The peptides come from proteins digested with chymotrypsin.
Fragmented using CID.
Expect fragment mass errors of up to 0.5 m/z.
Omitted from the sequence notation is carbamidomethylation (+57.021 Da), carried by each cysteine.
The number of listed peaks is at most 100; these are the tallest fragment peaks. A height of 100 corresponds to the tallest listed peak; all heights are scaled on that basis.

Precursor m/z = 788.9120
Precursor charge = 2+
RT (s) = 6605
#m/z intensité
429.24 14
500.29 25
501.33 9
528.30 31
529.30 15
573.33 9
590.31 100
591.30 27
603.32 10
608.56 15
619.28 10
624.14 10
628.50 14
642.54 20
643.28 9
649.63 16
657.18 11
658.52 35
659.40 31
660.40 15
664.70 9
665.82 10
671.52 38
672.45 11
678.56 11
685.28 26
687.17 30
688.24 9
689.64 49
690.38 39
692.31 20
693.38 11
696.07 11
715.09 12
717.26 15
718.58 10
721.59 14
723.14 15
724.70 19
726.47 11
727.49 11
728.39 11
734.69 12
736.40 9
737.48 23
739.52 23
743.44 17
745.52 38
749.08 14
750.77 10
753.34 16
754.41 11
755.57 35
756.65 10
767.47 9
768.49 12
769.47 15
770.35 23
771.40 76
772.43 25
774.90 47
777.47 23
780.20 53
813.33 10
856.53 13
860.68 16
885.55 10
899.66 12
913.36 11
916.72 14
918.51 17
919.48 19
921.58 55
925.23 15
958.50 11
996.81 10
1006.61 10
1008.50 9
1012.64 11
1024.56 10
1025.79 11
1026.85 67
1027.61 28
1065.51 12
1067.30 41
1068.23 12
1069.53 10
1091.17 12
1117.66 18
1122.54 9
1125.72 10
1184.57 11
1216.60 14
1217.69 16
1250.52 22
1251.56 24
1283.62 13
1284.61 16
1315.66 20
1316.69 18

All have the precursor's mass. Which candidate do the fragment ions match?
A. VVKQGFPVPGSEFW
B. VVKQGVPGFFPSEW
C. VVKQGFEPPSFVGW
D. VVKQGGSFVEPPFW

C, sequence VVKQGFEPPSFVGW. Matched b and y ion counts: 9 for A, 6 for B, 15 for C and 8 for D.

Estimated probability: 99%
Fragment matches: 658.52: b12^2, 687.17: b13^2, 692.31: y6, 693.38: y6 13C, 770.35: b7-18, 780.20: p-18^2, 885.55: b8, 918.51: y8, 1065.51: y9, 1069.53: b10, 1122.54: y10, 1216.60: b11, 1250.52: y11, 1315.66: b12, 1316.69: b12 13C